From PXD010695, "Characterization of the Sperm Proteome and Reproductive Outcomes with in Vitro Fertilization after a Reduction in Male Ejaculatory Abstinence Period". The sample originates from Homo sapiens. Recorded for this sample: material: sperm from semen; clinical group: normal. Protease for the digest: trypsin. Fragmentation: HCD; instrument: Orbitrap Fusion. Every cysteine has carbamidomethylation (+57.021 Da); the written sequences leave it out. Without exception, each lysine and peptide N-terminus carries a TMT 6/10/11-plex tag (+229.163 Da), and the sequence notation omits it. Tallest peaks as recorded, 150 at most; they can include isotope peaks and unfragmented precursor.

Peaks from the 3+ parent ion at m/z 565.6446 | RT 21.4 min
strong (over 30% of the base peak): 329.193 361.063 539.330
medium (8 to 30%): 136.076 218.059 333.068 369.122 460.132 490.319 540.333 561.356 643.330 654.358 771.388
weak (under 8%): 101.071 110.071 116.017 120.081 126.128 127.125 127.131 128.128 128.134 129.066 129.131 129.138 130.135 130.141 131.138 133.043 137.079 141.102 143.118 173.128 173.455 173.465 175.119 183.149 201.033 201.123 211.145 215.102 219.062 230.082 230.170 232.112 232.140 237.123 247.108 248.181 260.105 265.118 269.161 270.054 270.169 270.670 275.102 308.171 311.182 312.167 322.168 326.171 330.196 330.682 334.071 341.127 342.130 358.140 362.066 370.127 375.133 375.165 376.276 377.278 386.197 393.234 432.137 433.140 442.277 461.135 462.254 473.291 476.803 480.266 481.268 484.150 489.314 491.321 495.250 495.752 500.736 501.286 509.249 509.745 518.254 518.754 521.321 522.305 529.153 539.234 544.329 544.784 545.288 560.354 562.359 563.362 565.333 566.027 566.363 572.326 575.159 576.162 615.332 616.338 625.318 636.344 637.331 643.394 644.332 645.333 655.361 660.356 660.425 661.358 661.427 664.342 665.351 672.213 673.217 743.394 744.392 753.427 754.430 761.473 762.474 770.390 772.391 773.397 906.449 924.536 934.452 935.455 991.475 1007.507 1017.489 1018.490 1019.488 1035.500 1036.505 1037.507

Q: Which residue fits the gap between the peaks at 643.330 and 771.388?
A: The peaks are 128.058 apart, matching glutamine (Q) with residue mass 128.059.

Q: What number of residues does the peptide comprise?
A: 10 amino acid residues.

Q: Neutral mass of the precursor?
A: (m/z − 1.00728) × 3 = 1693.912 Da.

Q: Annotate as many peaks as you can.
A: {"376.28": "y1", "490.32": "y2", "561.36": "y3", "660.43": "y4", "761.47": "y5", "924.54": "y6", "393.23": "b1", "480.27": "b2", "643.33": "b3", "771.39": "b4", "934.45": "b5", "1035.50": "b6", "473.29": "y2-NH3", "544.33": "y3-NH3", "643.39": "y4-NH3", "462.25": "b2-H2O", "625.32": "b3-H2O", "1017.49": "b6-H2O", "615.33": "a3", "743.39": "a4", "1007.51": "a6", "101.07": "imm(Q)", "136.08": "imm(Y)", "230.17": "cleaved tag", "126.13": "tag reporter", "127.13": "tag reporter", "127.13": "tag reporter", "128.13": "tag reporter", "128.13": "tag reporter", "129.13": "tag reporter", "129.14": "tag reporter", "130.14": "tag reporter", "130.14": "tag reporter", "131.14": "tag reporter", "137.08": "imm(Y)+i", "377.28": "y1+i", "481.27": "b2+i", "491.32": "y2+i", "562.36": "y3+i", "563.36": "y3+2i", "616.34": "a3+i", "644.33": "b3+i", "645.33": "b3+2i", "661.43": "y4+i", "744.39": "a4+i", "762.47": "y5+i", "772.39": "b4+i", "773.40": "b4+2i", "935.46": "b5+i", "1018.49": "b6-H2O+i", "1019.49": "b6-H2O+2i", "1036.51": "b6+i", "1037.51": "b6+2i"}

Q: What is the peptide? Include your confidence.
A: YSYQYTVANK
P(correct): 0.99
Could also be: -

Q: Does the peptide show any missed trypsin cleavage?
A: Zero missed sites.